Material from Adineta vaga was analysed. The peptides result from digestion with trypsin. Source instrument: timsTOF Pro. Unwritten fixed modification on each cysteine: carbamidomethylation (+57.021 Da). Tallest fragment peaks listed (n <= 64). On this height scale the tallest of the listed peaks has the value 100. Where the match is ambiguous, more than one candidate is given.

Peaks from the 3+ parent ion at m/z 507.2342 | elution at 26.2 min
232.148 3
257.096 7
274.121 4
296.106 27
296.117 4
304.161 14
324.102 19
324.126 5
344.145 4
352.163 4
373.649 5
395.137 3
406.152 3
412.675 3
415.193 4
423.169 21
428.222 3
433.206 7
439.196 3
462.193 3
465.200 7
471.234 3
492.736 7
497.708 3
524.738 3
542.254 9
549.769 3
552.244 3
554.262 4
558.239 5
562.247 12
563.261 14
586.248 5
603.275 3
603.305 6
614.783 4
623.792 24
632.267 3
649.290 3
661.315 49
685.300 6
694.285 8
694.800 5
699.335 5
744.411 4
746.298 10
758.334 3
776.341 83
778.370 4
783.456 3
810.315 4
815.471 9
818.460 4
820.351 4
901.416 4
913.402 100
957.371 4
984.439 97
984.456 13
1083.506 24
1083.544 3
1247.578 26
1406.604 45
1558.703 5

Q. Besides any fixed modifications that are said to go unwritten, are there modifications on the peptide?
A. No modifications to list.

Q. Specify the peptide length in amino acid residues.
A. The peptide has 12 residues.

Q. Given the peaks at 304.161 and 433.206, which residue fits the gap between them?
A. The match is glutamate (E): gap 129.045, residue mass 129.043.

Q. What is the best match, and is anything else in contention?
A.
1) LCYVAHDVEEER (99%)

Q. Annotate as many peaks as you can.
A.
y2	304.161
y3	433.206
y4	562.247
y5	661.315
y6	776.341
y7	913.402
y8	984.439
y9	1083.506
y9 2+	542.254
y10 2+	623.792
y11	1406.604
b2	274.121
y3-H2O	415.193
y6-H2O	758.334
y10-H2O 2+	614.783
y11-H2O 2+	694.800
internal CY-CO	296.106
internal CY	324.102
internal DVE	344.145
internal HDV	352.163
internal CYV	423.169
internal YVAH	471.234

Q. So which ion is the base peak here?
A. At m/z 913.402: y7, corresponding to the last 7 residues (HDVEEER), charge 1+.

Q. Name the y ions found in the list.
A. y2, y3, y4, y5, y6, y7, y8, y9, y10 and y11.